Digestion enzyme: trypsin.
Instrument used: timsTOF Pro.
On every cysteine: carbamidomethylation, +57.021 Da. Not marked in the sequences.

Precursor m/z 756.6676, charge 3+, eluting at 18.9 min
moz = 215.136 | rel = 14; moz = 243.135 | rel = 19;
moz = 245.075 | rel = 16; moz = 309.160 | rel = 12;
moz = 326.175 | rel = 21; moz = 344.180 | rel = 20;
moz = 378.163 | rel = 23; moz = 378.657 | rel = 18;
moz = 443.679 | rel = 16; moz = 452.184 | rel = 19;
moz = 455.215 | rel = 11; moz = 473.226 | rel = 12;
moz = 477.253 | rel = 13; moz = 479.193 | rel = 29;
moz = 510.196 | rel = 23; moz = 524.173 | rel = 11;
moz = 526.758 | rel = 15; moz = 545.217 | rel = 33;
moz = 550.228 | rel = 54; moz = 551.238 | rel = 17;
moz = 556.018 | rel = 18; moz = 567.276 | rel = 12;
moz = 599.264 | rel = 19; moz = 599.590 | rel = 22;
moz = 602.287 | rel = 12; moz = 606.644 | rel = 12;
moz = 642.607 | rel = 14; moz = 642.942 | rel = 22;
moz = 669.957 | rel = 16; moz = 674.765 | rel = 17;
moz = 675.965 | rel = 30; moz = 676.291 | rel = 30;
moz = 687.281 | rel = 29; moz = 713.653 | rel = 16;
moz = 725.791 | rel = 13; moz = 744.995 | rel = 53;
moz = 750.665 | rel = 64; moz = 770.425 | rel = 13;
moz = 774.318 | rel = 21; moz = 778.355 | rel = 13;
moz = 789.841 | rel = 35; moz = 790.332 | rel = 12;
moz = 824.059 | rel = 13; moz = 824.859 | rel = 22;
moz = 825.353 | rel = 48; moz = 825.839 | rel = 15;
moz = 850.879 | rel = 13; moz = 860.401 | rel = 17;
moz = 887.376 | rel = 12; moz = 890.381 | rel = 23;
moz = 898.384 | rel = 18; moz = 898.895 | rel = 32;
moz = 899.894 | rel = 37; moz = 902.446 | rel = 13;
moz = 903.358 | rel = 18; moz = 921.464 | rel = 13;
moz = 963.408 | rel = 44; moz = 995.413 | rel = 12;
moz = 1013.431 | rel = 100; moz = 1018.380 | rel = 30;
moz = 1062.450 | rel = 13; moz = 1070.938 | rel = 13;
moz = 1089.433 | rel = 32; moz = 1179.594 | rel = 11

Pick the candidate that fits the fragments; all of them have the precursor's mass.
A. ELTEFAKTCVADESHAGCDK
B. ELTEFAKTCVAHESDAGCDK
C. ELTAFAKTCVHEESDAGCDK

Candidate A. Tally of matched b and y ions: 17 for A, 13 for B and 5 for C.

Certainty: confident
Fragment ions: 1013.431 y(18)^2 | 750.665 precursor-H2O^3 | 550.228 y(5) | 545.217 y(10)^2 | 1089.433 y(10) | 1018.380 y(9) | 479.193 y(4) | 687.281 y(6) | 378.163 int. TEF | 824.859 y(15)^2 | 326.175 b(3)-H2O | 774.318 y(7) | 344.180 b(3) | 452.184 y(8)^2 | 243.135 b(2) | 898.384 y(16)^2 | 378.657 y(7)-H2O^2 | 903.358 y(8) | 674.765 y(12)^2 | 245.075 int. DE | 443.679 y(8)-NH3^2 | 713.653 y(19)^3 | 215.136 a(2) | 850.879 b(15)-H2O^2 | 902.446 b(8)-H2O | 602.287 b(5)-H2O | 473.226 b(4) | 995.413 b(18)-NH3^2 | 1179.594 b(10) | 455.215 b(4)-H2O